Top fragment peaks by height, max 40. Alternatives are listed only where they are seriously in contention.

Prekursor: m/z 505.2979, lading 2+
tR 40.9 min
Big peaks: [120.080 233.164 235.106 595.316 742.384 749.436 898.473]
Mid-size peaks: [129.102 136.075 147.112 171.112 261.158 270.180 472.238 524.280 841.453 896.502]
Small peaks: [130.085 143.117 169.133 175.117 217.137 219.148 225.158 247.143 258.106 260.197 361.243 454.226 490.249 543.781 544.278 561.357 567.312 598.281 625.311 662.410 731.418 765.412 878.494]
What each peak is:
  147.11 y1
  260.20 y2
  361.24 y3
  561.36 y5
  662.41 y6
  749.44 y7
  896.50 y8
  261.16 b2
  129.10 y1-H2O
  130.09 y1-NH3
  878.49 y8-H2O
  233.16 a2
  235.11 int(FS)
  120.08 Imm-F
Assignment: LFSTSLTIK
Confidence: 0.99
Elemental formula: C47H80N10O14; Calculated mass: 1008.5855 Da; Explained intensity: 51%; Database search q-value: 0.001; Protein's organism: Caenorhabditis elegans; Residues whose order the peaks leave open: S5-L6

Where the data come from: Taxon: Caenorhabditis elegans. Sample conditions: material: embryos; treatment: heat stress (26 °C); extract: GFP-Trap immunoprecipitation. enzyme=trypsin. Fragmentation: HCD; instrument: Orbitrap Exploris 480.